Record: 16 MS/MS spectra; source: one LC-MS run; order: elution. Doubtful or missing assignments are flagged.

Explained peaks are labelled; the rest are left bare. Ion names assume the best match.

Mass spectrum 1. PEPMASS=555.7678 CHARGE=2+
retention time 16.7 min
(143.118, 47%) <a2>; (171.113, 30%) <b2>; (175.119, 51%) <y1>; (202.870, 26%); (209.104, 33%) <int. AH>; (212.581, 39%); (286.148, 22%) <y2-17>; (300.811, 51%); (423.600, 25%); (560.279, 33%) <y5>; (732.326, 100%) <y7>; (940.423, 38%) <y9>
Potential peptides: {"AVAHGDGEAQR": 0.90}
Neutral mass: 1109.521 Da
Order not shown by the fragments: A1-V2, A3-H4, G5-D6, G7-Q10

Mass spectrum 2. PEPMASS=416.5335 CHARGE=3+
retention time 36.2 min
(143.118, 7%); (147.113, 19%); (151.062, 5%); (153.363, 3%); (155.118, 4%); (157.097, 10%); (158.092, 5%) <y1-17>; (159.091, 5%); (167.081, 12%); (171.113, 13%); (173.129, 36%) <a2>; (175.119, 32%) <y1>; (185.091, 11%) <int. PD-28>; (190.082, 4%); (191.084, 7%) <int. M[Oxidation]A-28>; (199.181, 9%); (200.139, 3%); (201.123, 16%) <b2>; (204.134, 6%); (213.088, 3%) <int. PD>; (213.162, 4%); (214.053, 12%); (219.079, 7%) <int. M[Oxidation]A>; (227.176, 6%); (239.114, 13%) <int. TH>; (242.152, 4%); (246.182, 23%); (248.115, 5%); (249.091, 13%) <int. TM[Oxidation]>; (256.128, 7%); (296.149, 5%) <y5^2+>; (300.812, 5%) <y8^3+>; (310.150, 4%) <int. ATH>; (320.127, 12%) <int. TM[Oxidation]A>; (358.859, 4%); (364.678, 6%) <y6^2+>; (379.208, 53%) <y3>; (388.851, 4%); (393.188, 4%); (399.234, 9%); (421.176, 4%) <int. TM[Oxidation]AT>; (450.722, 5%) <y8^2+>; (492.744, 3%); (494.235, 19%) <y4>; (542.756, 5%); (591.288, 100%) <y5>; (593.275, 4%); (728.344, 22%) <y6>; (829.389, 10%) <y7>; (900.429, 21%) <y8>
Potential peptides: {"VTM[Oxidation]ATHPDGFR": 0.99}
Neutral mass: 1246.579 Da
Order not shown by the fragments: V1-T2, G9-F10

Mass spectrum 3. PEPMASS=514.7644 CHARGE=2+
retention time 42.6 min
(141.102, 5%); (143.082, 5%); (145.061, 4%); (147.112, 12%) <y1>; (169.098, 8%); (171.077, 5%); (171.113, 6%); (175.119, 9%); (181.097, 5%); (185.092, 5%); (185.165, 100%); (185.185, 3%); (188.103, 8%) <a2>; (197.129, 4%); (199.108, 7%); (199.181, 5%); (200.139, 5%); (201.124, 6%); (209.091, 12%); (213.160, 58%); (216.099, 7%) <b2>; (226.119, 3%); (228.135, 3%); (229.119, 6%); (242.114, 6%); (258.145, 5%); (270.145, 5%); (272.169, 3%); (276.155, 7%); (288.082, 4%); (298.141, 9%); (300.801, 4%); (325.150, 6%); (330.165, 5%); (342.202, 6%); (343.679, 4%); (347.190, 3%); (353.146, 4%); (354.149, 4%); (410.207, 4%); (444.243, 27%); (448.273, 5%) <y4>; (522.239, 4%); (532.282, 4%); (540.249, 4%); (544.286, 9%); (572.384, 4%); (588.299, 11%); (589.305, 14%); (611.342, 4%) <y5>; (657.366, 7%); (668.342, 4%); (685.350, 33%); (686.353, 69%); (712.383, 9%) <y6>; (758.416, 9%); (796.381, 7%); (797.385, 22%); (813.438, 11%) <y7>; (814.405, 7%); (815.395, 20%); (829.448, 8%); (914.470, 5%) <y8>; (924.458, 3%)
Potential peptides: {"NTTTYTSLK": 0.90}
Neutral mass: 1027.514 Da
Order not shown by the fragments: T6-L8

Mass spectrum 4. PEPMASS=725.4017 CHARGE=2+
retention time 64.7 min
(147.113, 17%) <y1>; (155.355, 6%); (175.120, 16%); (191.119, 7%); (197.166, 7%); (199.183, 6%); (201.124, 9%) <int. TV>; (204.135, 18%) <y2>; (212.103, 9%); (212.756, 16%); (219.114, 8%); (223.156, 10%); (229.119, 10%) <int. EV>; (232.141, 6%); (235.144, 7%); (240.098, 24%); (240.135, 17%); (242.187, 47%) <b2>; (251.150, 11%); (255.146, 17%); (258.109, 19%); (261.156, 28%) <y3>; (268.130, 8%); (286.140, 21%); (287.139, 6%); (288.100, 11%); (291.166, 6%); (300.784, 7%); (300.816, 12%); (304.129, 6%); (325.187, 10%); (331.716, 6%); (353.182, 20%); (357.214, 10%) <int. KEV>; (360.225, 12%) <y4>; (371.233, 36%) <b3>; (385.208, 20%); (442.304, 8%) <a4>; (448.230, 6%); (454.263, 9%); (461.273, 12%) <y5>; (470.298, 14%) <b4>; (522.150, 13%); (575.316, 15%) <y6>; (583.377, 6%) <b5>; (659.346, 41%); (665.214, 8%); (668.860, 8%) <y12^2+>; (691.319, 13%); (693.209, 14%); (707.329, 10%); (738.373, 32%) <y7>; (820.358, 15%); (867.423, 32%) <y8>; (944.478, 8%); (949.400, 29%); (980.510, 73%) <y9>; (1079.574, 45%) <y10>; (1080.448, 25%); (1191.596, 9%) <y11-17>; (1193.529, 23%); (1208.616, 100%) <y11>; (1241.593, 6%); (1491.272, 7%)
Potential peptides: {"IKEVLEYNTVGGK": 0.99}
Neutral mass: 1448.789 Da
Order not shown by the fragments: none

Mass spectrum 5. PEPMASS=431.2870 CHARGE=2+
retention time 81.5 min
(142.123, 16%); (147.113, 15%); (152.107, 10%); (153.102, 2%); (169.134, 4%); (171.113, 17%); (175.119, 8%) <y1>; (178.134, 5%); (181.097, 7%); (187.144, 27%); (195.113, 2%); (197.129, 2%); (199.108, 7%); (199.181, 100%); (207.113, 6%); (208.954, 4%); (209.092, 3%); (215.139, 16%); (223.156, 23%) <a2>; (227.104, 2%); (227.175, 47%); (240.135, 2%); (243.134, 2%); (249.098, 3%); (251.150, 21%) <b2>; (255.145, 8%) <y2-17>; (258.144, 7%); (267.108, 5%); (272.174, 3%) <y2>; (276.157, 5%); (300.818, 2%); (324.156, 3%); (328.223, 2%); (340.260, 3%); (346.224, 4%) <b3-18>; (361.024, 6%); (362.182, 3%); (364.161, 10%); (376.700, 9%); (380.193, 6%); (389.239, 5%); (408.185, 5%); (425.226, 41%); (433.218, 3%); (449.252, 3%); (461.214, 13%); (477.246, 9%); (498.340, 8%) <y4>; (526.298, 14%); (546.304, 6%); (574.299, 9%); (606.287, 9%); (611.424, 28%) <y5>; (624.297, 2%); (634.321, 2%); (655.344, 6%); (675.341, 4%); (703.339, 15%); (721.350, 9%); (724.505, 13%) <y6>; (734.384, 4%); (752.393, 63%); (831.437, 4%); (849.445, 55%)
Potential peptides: {"HLLLLPR": 0.50, "HIIIIPR": 0.50}
These differ only by I and L, which have the same mass.
Neutral mass: 860.559 Da

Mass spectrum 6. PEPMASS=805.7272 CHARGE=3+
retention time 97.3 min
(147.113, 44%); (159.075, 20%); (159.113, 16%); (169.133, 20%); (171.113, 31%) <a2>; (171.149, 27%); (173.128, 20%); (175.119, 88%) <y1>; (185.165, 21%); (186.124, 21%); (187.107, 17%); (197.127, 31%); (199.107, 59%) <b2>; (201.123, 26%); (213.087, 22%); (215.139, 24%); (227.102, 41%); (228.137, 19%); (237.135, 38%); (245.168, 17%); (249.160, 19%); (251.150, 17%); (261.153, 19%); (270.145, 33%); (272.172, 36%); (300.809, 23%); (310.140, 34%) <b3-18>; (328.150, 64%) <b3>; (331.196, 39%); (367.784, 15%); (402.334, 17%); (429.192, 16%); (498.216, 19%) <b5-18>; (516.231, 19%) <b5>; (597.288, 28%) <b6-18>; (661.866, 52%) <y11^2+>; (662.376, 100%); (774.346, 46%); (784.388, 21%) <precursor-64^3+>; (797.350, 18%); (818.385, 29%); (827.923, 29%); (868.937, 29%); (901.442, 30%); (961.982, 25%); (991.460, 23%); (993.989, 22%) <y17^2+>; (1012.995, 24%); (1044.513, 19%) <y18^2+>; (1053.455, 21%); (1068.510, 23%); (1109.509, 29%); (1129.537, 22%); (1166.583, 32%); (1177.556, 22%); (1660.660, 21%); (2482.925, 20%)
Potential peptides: {"TPETSVM[Oxidation]SEDPISNLC[Carbamidomethyl]RPPLR": 0.90}
Neutral mass: 2414.160 Da
Order not shown by the fragments: T1-P2, V6-D10, P11-L20

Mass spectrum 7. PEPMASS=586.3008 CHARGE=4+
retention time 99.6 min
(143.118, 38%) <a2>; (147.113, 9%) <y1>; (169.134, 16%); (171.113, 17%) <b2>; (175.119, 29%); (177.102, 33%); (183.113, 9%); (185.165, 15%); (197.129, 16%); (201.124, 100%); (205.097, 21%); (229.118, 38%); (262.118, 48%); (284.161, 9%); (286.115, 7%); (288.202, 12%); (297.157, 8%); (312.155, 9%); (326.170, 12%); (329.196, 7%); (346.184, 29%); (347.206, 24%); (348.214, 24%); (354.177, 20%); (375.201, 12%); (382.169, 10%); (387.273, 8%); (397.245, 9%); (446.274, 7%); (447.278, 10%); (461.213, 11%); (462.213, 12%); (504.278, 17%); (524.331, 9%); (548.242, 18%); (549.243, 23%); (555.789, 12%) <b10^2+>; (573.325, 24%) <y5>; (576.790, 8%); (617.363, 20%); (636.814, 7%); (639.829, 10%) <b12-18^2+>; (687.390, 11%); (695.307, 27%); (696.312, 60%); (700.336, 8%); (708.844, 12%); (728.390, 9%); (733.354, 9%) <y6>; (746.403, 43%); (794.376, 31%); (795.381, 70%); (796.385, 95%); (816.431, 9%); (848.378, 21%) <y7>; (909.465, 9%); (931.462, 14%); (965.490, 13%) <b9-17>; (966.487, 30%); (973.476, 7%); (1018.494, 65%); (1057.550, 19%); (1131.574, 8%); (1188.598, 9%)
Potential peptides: {"GLKDNFAHVQVSVVDC[Carbamidomethyl]PDLTK": 0.90}
Neutral mass: 2341.174 Da
Order not shown by the fragments: G1-L2, K3-Q10, V11-V14, P17-T20
Probable co-eluting peptide: DILGGNGISDEYHVIR/3 at m/z 586.63, with 175.119 y1 | 229.118 b2 | 288.202 y2 | 387.273 y3 | 524.331 y4 | 687.390 y5 | 816.431 y6 | 931.462 y7 | 1018.494 y8 | 1131.574 y9 | 1188.598 y10

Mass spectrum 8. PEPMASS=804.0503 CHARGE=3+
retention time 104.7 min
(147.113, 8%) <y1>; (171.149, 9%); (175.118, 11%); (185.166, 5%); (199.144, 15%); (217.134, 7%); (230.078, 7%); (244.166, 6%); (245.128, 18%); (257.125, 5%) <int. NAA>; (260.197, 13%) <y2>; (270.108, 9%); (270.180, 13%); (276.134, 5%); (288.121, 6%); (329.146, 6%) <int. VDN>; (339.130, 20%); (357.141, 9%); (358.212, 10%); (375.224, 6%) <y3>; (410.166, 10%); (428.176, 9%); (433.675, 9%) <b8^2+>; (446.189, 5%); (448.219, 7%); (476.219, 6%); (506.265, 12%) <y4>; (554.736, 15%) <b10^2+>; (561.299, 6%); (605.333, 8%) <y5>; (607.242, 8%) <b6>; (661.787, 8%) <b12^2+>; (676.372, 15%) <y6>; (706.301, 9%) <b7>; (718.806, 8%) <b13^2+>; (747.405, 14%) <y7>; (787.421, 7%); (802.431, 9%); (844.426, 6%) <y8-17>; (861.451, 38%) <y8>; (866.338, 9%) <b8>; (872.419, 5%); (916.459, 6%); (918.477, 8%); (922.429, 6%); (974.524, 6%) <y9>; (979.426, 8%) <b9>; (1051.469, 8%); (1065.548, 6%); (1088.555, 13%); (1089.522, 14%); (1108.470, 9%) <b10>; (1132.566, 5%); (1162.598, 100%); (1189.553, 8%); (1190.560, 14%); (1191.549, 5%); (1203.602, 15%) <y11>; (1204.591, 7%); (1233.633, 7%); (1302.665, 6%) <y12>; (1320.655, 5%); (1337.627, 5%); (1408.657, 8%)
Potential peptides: {"AGGM[Oxidation]HHVC[Carbamidomethyl]IEVDNINAAVMDLK": 0.99}
Neutral mass: 2409.129 Da
Order not shown by the fragments: A1-H6

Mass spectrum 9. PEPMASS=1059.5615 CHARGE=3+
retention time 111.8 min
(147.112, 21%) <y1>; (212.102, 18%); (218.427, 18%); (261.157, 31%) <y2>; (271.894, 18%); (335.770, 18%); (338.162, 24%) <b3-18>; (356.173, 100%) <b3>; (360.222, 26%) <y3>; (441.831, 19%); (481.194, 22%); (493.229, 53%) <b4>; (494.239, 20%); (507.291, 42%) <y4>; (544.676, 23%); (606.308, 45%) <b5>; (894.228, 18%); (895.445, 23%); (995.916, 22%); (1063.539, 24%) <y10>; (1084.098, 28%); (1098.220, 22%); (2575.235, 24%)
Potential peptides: {"AFHHLLQTLNRPDSELQLNTGNGLFVNK": 0.90}
Neutral mass: 3175.663 Da
Order not shown by the fragments: A1-H3, L6-L18, N19-L24

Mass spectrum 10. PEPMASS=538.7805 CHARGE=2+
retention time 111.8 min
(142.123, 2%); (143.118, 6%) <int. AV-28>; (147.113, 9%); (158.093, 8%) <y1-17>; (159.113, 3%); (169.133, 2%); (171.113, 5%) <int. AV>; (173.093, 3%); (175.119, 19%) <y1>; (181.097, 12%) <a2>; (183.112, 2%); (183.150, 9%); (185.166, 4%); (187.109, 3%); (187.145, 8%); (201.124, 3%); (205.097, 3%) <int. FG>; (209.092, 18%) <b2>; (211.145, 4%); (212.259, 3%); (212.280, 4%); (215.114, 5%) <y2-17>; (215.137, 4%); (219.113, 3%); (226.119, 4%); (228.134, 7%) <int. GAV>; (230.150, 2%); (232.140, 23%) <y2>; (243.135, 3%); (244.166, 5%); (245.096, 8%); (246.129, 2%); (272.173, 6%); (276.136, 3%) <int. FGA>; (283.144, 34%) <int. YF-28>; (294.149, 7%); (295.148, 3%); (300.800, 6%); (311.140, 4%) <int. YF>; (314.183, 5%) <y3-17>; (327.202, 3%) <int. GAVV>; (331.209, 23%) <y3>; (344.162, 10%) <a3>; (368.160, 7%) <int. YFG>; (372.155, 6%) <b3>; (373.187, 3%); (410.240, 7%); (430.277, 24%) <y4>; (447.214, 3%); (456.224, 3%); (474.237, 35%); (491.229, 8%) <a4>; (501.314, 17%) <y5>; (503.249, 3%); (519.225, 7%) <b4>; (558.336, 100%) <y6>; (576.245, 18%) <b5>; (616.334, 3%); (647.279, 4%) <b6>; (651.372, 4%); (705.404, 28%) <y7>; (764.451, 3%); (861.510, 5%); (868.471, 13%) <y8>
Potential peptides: {"[Gln->pyro-Glu]-QPYFGAVVGR": 0.99}
Neutral mass: 1075.546 Da
Order not shown by the fragments: Q1-P2

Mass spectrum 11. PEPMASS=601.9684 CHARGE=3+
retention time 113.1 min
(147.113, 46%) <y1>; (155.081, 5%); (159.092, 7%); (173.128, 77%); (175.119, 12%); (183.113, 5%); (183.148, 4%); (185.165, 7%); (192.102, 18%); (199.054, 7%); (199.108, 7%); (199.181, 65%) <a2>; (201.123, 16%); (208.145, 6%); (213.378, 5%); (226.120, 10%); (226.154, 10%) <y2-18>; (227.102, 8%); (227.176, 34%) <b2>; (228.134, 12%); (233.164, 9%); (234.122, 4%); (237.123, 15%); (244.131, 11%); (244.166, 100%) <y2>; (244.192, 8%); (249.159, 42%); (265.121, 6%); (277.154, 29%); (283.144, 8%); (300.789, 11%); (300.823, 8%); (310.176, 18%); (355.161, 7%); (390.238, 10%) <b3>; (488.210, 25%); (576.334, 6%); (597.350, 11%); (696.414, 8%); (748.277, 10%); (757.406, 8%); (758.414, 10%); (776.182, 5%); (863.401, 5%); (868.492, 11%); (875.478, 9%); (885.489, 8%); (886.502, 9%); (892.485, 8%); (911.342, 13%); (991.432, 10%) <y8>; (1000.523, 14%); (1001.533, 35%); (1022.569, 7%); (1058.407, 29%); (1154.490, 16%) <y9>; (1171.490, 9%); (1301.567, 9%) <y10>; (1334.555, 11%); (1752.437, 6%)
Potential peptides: {"ILYLFYEDMKEDPK": 0.99}
Neutral mass: 1802.883 Da
Order not shown by the fragments: E7-D12

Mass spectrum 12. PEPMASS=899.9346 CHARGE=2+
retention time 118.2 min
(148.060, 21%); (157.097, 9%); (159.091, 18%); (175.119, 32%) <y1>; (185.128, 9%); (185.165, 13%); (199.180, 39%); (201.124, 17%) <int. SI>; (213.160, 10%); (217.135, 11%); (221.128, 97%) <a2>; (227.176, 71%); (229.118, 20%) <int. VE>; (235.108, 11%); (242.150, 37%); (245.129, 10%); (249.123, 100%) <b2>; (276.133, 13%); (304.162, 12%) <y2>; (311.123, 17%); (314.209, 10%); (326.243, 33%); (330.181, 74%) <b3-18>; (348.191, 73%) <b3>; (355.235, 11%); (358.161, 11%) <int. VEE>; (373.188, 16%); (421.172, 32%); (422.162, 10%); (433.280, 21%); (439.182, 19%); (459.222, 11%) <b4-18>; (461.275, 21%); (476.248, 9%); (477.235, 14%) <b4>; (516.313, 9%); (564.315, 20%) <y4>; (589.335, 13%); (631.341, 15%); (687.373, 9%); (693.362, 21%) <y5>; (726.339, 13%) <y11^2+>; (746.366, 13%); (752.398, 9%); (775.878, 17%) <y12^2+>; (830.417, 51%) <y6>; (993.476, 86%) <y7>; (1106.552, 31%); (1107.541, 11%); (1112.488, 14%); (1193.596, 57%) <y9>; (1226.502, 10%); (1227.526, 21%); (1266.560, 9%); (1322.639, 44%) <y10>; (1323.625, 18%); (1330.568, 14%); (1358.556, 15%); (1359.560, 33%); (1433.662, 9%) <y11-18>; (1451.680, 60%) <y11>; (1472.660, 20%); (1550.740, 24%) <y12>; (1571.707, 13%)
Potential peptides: {"TFVEESIYHEFLER": 0.99}
Neutral mass: 1797.855 Da
Order not shown by the fragments: T1-F2, S6-I7, F11-L12

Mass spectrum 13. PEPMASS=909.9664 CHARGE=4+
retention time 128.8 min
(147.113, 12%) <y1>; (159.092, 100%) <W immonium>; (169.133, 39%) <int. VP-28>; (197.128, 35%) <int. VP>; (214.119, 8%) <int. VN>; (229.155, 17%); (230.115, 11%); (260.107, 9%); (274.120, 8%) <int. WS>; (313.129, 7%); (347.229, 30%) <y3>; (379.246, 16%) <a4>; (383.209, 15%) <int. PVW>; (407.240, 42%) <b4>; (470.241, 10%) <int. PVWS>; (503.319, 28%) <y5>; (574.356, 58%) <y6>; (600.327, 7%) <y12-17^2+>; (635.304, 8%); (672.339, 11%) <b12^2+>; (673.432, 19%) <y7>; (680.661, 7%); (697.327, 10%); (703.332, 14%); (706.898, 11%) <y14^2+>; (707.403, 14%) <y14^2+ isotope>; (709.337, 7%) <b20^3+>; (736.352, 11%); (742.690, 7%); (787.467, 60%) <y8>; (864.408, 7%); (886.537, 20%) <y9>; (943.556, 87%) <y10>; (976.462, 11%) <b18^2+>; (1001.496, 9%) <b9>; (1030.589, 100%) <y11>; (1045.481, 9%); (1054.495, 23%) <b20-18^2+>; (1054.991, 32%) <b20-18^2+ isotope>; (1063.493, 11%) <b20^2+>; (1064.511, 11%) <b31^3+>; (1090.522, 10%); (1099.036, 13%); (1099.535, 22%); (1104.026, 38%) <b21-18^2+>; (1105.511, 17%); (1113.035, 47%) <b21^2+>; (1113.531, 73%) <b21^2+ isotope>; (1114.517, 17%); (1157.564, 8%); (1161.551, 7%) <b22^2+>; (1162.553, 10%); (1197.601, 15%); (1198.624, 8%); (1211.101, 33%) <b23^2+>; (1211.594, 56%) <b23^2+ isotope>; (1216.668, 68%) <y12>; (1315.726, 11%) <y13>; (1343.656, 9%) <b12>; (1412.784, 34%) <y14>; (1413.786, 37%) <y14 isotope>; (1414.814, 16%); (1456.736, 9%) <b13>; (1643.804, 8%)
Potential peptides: {"LGVHPLSC[Carbamidomethyl]HGWVLGEHGDSSVPVWSGVNVAGVSLK": 0.99}
Neutral mass: 3635.836 Da
Order not shown by the fragments: L1-H4, P5-H9, G10-V12, G14-D18, S33-L34

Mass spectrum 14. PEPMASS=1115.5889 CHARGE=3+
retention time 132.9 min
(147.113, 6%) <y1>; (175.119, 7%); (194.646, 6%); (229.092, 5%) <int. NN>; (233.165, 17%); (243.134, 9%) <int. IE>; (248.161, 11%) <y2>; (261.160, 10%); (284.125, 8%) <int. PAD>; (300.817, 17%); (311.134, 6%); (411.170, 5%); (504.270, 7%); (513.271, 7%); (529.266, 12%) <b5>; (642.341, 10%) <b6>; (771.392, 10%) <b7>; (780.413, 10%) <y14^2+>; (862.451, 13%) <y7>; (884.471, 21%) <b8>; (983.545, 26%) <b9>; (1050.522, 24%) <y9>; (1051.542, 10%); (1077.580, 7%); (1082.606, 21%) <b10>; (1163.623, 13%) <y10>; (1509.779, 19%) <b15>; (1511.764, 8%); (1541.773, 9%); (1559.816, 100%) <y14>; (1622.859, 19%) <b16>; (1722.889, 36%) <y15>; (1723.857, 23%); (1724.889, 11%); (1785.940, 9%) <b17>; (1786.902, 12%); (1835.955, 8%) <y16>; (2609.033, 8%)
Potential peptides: {"KEVGDIEIVVNNAGAIYPADLLSTKDEEITK": 0.90}
Neutral mass: 3343.745 Da
Order not shown by the fragments: K1-D5, N11-A15, P18-L21, S23-T24, K25-I29

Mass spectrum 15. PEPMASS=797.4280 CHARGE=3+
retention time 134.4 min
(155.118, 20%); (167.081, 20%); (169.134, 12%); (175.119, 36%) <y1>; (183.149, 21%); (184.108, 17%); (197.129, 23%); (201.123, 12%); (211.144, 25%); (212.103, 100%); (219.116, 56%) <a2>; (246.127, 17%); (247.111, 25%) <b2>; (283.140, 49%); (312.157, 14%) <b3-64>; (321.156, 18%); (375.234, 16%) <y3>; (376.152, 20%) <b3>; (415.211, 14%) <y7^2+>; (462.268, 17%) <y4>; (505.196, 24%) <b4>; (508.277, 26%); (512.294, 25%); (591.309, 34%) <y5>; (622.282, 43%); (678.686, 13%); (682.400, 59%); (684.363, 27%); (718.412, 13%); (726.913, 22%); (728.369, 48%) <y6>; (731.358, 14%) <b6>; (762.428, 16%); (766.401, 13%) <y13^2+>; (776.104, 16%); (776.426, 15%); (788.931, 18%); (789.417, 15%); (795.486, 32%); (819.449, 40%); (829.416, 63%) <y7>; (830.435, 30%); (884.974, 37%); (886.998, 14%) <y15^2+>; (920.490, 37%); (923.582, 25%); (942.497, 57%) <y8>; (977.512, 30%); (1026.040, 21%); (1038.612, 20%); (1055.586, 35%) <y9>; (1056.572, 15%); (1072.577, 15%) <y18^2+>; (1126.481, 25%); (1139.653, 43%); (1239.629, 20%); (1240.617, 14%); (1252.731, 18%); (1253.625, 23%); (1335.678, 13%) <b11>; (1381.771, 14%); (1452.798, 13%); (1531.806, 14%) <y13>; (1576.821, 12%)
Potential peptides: {"M[Oxidation]VEEILKYEALLLTHESSIR": 0.99}
Neutral mass: 2389.262 Da
Order not shown by the fragments: M1-V2, Y8-L11, S18-I19

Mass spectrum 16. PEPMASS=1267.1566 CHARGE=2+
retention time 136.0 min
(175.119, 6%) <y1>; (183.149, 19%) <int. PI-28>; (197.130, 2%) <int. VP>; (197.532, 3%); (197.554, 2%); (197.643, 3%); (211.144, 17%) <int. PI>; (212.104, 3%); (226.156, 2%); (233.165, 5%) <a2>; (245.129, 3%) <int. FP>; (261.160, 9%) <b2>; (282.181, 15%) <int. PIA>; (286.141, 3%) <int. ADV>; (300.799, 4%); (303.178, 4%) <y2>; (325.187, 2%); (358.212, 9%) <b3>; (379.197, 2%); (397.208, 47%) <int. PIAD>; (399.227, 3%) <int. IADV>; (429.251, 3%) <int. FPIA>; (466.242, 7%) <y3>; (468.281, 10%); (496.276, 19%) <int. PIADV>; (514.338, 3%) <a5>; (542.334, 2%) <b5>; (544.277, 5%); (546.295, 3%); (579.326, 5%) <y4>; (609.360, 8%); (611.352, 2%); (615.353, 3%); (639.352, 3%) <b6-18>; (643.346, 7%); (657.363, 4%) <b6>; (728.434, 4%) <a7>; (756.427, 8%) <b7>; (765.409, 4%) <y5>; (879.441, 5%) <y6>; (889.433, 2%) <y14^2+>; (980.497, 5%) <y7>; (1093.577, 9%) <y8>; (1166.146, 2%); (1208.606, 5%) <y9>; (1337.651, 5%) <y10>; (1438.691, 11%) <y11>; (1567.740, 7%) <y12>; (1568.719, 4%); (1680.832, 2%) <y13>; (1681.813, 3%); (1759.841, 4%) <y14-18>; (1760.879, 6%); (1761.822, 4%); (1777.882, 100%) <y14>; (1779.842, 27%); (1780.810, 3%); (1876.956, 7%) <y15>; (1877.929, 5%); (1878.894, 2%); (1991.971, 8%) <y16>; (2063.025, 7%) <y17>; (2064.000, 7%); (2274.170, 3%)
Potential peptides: {"IFPIADVPLETEDLTNWLYQR": 0.99}
Neutral mass: 2532.299 Da
Order not shown by the fragments: I1-F2

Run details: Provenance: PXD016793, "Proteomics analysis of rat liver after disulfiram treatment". Species of origin: Rattus norvegicus. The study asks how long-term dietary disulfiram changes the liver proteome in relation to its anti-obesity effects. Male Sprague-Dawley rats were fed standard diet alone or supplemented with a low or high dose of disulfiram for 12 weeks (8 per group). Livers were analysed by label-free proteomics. Recorded for this sample: strain: Sprague-Dawley; material: liver; treatment: none (standard diet alone); dose: 0 mg/kg body weight; medium: standard diet; time: 12 weeks. Digested with trypsin. Mass spectrometer: Q Exactive. Fragmentation method: HCD.